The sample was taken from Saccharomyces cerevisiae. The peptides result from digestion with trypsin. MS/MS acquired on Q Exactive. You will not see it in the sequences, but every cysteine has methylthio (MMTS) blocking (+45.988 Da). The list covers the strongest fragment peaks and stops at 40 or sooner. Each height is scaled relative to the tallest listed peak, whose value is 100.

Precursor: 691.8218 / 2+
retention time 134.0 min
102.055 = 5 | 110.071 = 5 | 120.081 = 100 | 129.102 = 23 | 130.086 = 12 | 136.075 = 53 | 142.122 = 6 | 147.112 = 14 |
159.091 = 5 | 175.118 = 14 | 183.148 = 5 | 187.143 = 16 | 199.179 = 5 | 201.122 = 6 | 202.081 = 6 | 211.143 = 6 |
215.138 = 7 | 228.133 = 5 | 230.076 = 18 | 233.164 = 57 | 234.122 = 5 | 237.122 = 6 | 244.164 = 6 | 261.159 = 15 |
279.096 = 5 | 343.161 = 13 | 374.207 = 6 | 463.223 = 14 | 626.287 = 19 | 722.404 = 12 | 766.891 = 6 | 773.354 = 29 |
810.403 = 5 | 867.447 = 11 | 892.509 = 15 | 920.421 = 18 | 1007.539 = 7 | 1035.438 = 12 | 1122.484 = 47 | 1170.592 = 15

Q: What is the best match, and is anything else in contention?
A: FLSDFFYSNSR
Confidence in the match: 0.99

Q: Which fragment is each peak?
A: 120.081 [immonium F] | 136.075 [immonium Y] | 175.118 [y1] | 201.122 [int. LS] | 202.081 [int. SN] | 233.164 [a2] | 261.159 [b2] | 463.223 [b4] | 626.287 [y5] | 773.354 [y6] | 920.421 [b7] | 1035.438 [y8] | 1122.484 [y9]

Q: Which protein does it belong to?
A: PHO85 cyclin-6 (PCL6, P40038), residues 351 to 361; number of other genes with the same peptide: 1.

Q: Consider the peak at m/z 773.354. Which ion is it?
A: Peak at m/z 773.354, assigned y6: the last 6 residues (FYSNSR), charge 1+.

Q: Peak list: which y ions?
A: y1, y5, y6, y8 and y9.

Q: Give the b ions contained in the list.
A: b2, b4 and b7.